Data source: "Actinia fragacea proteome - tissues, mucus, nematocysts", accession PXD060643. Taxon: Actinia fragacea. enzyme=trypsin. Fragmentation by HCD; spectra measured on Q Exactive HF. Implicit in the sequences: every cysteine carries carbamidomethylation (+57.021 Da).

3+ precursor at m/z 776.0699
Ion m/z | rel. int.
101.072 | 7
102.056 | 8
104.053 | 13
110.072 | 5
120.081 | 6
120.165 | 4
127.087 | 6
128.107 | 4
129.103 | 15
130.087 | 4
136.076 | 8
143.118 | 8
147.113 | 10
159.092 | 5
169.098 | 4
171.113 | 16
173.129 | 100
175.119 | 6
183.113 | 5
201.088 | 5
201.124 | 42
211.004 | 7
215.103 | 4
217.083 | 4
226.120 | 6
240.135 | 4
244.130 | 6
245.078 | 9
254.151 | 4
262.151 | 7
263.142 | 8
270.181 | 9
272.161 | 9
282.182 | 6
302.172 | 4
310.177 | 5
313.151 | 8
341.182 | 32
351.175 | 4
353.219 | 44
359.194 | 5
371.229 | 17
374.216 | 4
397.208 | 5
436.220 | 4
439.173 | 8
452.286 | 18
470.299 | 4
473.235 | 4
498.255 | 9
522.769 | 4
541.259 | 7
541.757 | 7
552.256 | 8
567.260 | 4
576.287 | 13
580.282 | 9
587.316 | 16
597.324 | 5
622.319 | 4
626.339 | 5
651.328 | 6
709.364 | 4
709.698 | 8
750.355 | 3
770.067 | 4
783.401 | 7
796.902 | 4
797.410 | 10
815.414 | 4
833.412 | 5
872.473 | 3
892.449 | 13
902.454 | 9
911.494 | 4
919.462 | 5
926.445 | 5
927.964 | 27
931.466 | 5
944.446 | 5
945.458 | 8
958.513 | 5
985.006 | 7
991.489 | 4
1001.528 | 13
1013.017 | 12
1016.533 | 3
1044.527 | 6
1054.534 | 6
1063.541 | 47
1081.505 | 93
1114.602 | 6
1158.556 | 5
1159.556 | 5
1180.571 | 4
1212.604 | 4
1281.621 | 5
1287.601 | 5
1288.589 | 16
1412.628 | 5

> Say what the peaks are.
147.113,y(1) +K
310.177,y(2) +Y
397.208,y(3) +S
498.255,y(4) +T
597.324,y(5) +V
783.401,y(6) +W
911.494,y(7) +K
892.449,y(15)^2
927.964,y(16)^2 +A
1013.017,y(18)^2 +GI
1063.541,y(19)^2 +T
709.364,y(19)^3
201.124,b(2) +TV
302.172,b(3) +T
359.194,b(4) +G
129.103,y(1)-H2O
130.087,y(1)-NH3
833.412,y(14)-NH3^2
919.462,y(16)-NH3^2
183.113,b(2)-H2O
341.182,b(4)-H2O
173.129,a(2)
770.067,p-H2O^3
254.151,internal-TGI-H2O
272.161,internal-TGI
371.229,internal-VTGI
101.072,Imm-Q
136.076,Imm-Y
159.092,Imm-W
709.698,y(19)^3+i

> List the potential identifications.
TVTGIATQGDKDLDKWVTSYK (very high, 99%)